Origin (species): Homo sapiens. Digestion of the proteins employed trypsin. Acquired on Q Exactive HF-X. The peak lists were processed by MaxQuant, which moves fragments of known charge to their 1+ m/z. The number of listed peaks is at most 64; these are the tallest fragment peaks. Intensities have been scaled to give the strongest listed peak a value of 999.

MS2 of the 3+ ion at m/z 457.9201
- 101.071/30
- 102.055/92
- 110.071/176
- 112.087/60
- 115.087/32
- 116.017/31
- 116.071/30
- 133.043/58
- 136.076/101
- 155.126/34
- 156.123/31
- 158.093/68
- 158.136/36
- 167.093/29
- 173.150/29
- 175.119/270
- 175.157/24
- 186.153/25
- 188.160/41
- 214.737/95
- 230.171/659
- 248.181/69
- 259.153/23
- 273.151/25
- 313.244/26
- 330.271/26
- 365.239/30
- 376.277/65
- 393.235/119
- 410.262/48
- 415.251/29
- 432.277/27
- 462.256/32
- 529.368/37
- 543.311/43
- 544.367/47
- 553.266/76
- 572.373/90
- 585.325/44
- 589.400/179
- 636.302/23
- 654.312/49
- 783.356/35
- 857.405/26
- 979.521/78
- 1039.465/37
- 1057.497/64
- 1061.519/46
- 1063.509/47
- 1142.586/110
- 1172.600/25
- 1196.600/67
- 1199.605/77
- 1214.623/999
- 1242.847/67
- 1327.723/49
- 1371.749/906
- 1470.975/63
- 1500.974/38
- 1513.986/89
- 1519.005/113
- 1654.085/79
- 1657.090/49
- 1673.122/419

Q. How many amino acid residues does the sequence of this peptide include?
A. The peptide has 7 residues.

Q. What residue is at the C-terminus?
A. Arginine, R.

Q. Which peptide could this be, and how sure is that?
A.
#1 (tmt)-YC(cam)TEGK(tmt)R (prob. 98%)

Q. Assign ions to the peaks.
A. 1371.75 [prec]; 230.17 [whole tag]; 175.12 [y1]; 589.40 [y3]; 393.24 [b1]; 136.08 [imm. Y]; 102.06 [imm. E]; 572.37 [y3-NH3]; 979.52 [y6]; 553.27 [b2]; 158.09 [y1-NH3]; 112.09 [imm. R-NH3]; 133.04 [imm. C(cam)]; 654.31 [b3]; 783.36 [b4]; 365.24 [a1]; 636.30 [b3-H2O]

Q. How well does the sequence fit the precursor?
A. Compared with the calculated m/z (457.9200), the error amounts to +0.2 ppm.